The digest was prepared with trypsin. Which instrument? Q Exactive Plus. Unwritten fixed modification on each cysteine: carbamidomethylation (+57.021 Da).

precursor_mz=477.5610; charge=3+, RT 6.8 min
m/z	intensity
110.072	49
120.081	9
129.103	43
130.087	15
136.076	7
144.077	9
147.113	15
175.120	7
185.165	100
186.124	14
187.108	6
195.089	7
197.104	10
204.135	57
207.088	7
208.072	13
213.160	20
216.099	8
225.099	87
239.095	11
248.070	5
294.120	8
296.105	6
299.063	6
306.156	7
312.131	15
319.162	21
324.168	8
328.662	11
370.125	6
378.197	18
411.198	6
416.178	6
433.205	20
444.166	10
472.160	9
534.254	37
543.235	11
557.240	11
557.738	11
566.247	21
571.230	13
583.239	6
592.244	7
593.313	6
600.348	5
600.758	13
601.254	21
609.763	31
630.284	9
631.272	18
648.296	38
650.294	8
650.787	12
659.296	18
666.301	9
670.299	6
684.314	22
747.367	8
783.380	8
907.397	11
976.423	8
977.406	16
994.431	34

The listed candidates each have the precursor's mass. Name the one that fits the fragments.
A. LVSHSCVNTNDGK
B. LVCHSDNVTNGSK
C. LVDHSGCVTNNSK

The answer is LVSHSCVNTNDGK, option A. Tally of matched b and y ions: 15 for A, 4 for B and 4 for C.

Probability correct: 0.99
Peak identities:
* 185.165 = a2
* 225.099 = internal SH
* 204.135 = y2
* 110.072 = imm(H)
* 129.103 = y1-H2O
* 648.296 = y6
* 534.254 = y5
* 994.431 = y9
* 609.763 = y11++
* 684.314 = b6
* 319.162 = y3
* 601.254 = y11-NH3++
* 566.247 = y10++
* 433.205 = y4
* 213.160 = b2
* 631.272 = y6-NH3
* 659.296 = y12++
* 977.406 = y9-NH3
* 312.131 = internal SHS
* 147.113 = y1
* 130.087 = y1-NH3
* 186.124 = y2-H2O
* 600.758 = y11-H2O++
* 650.787 = y12-NH3++
* 907.397 = y8
* 557.738 = y10-NH3++
* 557.240 = y10-H2O++
* 197.104 = internal SH-CO
* 630.284 = y6-H2O
* 666.301 = b6-H2O
* 472.160 = internal SHSC
* 324.168 = internal VSH
* 747.367 = y7
* 216.099 = internal NT
* 650.294 = y12-H2O++
* 783.380 = b7
* 294.120 = internal SHS-H2O
* 976.423 = y9-H2O
* 306.156 = internal VSH-H2O
* 207.088 = internal SH-H2O
* 416.178 = y4-NH3
* 187.108 = y2-NH3
* 411.198 = internal VSHS
* 248.070 = internal SC